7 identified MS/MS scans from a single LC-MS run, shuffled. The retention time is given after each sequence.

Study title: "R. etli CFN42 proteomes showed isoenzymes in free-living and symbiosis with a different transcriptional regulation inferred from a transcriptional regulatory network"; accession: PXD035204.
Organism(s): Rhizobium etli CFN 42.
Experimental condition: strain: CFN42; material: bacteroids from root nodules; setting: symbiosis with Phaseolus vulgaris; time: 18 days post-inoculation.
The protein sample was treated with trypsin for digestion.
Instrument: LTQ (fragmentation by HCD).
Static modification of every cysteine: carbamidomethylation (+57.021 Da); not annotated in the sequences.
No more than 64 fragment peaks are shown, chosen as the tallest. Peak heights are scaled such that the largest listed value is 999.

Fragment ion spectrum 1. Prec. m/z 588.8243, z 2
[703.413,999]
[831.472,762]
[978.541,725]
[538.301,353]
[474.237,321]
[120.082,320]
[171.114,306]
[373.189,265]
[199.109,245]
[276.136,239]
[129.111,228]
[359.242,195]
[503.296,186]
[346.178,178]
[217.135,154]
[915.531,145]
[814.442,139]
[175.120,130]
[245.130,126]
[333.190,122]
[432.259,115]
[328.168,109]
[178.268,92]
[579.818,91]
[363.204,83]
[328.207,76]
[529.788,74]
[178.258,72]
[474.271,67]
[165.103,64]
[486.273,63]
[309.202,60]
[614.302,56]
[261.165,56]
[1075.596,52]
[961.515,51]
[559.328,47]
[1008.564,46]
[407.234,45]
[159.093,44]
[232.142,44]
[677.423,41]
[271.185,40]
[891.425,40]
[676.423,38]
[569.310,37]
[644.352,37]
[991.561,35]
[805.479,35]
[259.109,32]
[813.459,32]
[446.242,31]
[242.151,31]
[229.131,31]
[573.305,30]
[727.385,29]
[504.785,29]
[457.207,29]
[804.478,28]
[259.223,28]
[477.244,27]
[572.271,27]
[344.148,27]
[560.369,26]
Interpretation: TPFQISAVTGR 99%
What each peak is: {"y7": 703.413, "y8": 831.472, "y9": 978.541, "y10++": 538.301, "b4": 474.237, "immonium F": 120.082, "a2": 171.114, "PFQ internal": 373.189, "b2": 199.109, "FQ internal": 276.136, "y5": 503.296, "b3": 346.178, "PF-CO internal": 217.135, "y8-NH3": 814.442, "y1": 175.120, "PF internal": 245.130, "y3": 333.190, "y4": 432.259, "b3-H2O": 328.168, "precursor-H2O++": 579.818, "y10-NH3++": 529.788, "y5-NH3": 486.273, "y10": 1075.596, "y9-NH3": 961.515, "y8-H2O++": 407.234, "y2": 232.142, "b5-H2O": 569.310, "y8-H2O": 813.459, "a4": 446.242, "QI internal": 242.151, "y6-NH3": 573.305, "b7-H2O": 727.385, "b4-NH3": 457.207}
tR = 102.4 min

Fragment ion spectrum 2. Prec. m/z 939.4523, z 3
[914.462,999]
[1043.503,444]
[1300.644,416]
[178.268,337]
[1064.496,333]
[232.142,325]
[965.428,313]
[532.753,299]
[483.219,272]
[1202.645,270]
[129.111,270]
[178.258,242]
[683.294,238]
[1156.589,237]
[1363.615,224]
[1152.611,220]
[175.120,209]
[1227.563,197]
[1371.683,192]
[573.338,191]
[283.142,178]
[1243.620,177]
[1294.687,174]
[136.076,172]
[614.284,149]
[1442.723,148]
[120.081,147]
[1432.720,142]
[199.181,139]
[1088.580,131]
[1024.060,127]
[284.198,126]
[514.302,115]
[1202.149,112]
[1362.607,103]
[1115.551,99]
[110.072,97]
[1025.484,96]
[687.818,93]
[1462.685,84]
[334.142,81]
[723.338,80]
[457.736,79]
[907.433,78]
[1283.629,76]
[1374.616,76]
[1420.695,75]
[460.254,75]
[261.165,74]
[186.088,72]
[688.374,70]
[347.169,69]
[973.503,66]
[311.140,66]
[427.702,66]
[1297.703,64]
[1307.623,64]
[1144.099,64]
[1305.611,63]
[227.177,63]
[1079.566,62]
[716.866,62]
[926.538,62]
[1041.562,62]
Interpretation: MGAHTANPGQVYFAAGSLEPEDIIDGR 99%
What each peak is: {"y8": 914.462, "y9": 1043.503, "y12": 1300.644, "b11": 1064.496, "y2": 232.142, "b10": 965.428, "b11++": 532.753, "b10++": 483.219, "b7": 683.294, "y10": 1156.589, "y1": 175.120, "b12": 1227.563, "y13": 1371.683, "y5": 573.338, "ANP internal": 283.142, "y11": 1243.620, "immonium Y": 136.076, "b12++": 614.284, "y14": 1442.723, "immonium F": 120.081, "II-CO internal": 199.181, "y21-H2O++": 1115.551, "immonium H": 110.072, "y9-H2O": 1025.484, "b13++": 687.818, "b14++": 723.338, "y8++": 457.736, "y12-NH3": 1283.629, "y4": 460.254, "AN internal": 186.088, "y3": 347.169, "YF internal": 311.140, "II internal": 227.177}
tR = 149.3 min

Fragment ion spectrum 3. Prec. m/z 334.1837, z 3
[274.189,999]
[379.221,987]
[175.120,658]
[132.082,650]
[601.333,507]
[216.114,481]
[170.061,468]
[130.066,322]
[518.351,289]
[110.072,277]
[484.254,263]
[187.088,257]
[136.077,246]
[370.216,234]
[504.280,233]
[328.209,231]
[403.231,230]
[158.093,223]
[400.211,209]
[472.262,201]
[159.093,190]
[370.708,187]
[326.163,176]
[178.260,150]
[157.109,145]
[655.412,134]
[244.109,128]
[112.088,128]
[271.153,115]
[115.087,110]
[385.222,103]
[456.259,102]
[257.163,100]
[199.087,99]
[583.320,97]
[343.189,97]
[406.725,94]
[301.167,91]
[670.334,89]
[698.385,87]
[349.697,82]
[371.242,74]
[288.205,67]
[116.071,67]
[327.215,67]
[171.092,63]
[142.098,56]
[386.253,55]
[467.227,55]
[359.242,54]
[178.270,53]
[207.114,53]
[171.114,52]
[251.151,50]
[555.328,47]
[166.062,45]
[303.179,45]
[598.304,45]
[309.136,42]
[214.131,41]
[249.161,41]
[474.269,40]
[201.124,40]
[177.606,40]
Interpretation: GWRPTEVR 99%
What each peak is: {"y2": 274.189, "y6++": 379.221, "y1": 175.120, "y5": 601.333, "a2": 216.114, "RPTE internal": 484.254, "y6-H2O++": 370.216, "y4": 504.280, "y3": 403.231, "y1-NH3": 158.093, "b3": 400.211, "y7++": 472.262, "immonium W": 159.093, "y6-NH3++": 370.708, "y1-H2O": 157.109, "b2": 244.109, "immonium R-NH3": 112.088, "y3-H2O": 385.222, "y2-NH3": 257.163, "y5-H2O": 583.320, "WR internal": 343.189, "y5++": 301.167}
tR = 42.8 min

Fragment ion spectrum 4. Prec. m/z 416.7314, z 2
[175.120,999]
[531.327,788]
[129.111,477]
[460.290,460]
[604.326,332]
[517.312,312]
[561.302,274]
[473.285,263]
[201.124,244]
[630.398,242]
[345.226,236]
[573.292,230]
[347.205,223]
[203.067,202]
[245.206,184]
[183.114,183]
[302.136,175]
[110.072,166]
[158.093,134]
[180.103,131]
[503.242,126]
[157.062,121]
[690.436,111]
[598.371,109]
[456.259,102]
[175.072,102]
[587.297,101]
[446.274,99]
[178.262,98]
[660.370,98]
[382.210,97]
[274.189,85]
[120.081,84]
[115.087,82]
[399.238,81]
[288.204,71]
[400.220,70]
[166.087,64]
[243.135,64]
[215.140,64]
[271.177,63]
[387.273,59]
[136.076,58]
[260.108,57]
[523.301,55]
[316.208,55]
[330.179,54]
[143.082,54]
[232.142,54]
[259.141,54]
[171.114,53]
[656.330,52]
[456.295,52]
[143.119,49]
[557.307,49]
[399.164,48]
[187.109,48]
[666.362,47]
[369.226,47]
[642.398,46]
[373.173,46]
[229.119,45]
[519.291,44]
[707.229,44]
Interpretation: SDVAIATR 99%
What each peak is: {"y1": 175.120, "y5": 531.327, "y4": 460.290, "y6": 630.398, "y3": 347.205, "b2": 203.067, "b3": 302.136, "y1-NH3": 158.093, "a2": 175.072, "y3-NH3": 330.179, "y2-NH3": 259.141, "b4": 373.173}
tR = 39.6 min

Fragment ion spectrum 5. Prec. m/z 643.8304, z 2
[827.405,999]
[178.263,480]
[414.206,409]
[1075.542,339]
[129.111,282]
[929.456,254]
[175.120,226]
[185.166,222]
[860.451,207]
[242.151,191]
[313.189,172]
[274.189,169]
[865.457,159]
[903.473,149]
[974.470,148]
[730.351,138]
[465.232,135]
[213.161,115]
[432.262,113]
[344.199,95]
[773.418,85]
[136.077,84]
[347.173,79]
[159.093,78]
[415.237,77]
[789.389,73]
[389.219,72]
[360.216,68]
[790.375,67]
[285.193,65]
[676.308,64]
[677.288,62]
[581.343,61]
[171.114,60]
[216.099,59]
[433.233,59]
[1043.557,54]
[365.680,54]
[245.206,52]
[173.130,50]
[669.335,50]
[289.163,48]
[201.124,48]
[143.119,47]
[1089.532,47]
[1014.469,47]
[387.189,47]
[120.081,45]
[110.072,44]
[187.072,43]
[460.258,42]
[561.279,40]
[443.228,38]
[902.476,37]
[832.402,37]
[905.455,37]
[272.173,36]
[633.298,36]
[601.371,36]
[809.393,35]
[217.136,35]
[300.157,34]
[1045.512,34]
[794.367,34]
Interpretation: GLAAFPPSGEQGR 99%
What each peak is: {"y8": 827.405, "y8++": 414.206, "y1": 175.120, "b3": 242.151, "b4": 313.189, "y9": 974.470, "y7": 730.351, "a5": 432.262, "a4": 285.193, "b2": 171.114, "y7++": 365.680, "a2": 143.119, "immonium F": 120.081, "b5": 460.258, "y6": 633.298, "y8-H2O": 809.393, "y10": 1045.512}
Probably mixed in: LVSQSGDVIDVR [z=2] - b2 213.161, y2 274.189, y3 389.219, y5 601.371, y7 773.418, y8 860.451, y10 1075.542
tR = 83.6 min

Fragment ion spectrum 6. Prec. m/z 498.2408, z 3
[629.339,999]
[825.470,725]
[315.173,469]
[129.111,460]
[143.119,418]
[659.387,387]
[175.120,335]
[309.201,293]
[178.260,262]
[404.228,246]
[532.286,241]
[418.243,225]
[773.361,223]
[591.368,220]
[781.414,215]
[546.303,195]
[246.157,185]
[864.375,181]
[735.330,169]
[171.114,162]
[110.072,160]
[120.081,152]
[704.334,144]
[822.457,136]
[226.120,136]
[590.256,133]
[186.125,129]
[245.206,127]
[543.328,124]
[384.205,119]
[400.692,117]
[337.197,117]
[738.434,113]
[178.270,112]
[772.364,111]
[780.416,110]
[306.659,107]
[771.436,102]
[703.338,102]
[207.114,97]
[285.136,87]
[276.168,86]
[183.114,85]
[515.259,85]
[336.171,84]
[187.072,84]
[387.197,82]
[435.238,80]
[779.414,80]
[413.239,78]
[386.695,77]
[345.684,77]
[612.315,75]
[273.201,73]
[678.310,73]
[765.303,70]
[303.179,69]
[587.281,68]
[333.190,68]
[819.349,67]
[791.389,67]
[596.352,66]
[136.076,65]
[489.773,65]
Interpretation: VFHFM(ox)GEPQQTR 99%
What each peak is: {"y5": 629.339, "y5++": 315.173, "y1": 175.120, "y3": 404.228, "y4": 532.286, "b7": 864.375, "b6": 735.330, "immonium H": 110.072, "immonium F": 120.081, "b3": 384.205, "y5-NH3++": 306.659, "y2": 276.168, "y4-NH3": 515.259, "y3-NH3": 387.197, "y5-NH3": 612.315, "b5": 678.310}
tR = 61.1 min

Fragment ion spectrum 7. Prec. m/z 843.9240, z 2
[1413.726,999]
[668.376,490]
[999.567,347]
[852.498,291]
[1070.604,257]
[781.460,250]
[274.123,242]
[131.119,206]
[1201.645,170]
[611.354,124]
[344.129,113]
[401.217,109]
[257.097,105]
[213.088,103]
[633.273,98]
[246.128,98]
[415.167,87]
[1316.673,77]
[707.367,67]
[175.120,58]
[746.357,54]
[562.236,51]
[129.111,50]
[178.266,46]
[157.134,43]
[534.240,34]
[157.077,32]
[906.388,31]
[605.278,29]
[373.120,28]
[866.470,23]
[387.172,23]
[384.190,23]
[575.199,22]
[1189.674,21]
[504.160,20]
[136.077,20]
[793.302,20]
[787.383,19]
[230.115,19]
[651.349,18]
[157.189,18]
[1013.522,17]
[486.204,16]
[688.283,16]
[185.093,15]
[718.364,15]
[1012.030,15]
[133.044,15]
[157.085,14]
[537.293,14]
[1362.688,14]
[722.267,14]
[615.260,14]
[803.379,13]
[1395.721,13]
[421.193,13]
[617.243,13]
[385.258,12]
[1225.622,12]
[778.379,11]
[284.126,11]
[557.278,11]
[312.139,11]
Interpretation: LCPDMAFAIGPLPER 99%
What each peak is: {"y13": 1413.726, "y6": 668.376, "y9": 999.567, "y8": 852.498, "y10": 1070.604, "y7": 781.460, "b2": 274.123, "y11": 1201.645, "y5": 611.354, "PDM internal": 344.129, "y3": 401.217, "PD internal": 213.088, "PDMAFA internal": 633.273, "a2": 246.128, "PDMA internal": 415.167, "y12": 1316.673, "y13++": 707.367, "y1": 175.120, "PDMAF internal": 562.236, "b8": 906.388, "CPD internal": 373.120, "y3-NH3": 384.190, "CPDM internal": 504.160, "y14++": 787.383, "y6-NH3": 651.349, "b4": 486.204, "b6": 688.283, "PD-CO internal": 185.093, "immonium C(cam)": 133.044, "y13-H2O": 1395.721, "MAFA internal": 421.193, "b5": 617.243, "y14-H2O++": 778.379}
tR = 157.2 min